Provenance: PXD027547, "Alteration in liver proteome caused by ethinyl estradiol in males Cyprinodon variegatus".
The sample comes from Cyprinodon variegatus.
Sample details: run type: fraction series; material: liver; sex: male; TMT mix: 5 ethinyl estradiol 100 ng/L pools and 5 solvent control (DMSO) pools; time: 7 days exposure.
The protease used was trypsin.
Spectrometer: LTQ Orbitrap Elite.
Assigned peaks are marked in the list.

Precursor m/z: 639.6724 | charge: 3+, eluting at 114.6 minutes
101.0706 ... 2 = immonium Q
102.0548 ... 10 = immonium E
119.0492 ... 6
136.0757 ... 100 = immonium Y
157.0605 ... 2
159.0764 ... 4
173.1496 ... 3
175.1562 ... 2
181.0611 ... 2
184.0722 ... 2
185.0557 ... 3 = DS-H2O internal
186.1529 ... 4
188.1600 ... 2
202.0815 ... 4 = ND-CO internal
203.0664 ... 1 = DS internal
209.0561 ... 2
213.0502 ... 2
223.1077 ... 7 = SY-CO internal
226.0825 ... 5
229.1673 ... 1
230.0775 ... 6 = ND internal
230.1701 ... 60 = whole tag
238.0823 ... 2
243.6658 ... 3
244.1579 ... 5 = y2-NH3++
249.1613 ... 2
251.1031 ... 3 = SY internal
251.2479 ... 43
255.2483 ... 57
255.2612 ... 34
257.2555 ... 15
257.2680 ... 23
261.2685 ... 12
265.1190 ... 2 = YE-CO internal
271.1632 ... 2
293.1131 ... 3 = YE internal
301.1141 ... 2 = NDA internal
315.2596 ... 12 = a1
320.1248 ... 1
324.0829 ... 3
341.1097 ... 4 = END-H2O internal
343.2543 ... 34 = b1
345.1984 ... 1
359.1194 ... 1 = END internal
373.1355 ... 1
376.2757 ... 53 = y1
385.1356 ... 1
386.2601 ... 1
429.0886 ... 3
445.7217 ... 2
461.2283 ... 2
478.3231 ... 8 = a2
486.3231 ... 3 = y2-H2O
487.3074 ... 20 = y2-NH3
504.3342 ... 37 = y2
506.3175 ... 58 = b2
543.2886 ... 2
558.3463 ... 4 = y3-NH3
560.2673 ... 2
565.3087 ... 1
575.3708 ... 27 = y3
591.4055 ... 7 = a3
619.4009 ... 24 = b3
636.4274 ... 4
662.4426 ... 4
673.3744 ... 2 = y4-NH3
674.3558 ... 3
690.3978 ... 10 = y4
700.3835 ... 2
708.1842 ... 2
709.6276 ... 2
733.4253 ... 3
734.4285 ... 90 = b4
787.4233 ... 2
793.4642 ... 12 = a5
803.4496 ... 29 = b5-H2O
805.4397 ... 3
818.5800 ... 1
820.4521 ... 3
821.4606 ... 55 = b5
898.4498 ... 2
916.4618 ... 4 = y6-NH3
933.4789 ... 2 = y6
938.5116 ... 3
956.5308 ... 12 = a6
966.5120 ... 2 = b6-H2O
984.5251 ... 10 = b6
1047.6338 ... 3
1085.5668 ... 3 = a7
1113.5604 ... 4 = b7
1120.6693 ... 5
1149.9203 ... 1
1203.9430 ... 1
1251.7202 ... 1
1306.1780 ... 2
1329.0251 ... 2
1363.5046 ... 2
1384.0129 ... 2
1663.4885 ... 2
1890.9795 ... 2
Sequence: [TMT6plex]-LYIDSYENDAQK[TMT6plex]
Probability correct: 0.99
Modifications: a TMT 6/10/11-plex tag on the N-terminus and a TMT 6/10/11-plex tag on K12; Molecular formula: C80[13C]8H135N17[15N]2O28; Calculated monoisotopic mass: 1915.9933 Da; Error: +1.1 ppm; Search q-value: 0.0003; Measured neutral mass: 1915.995 Da; Order not shown by the fragments: none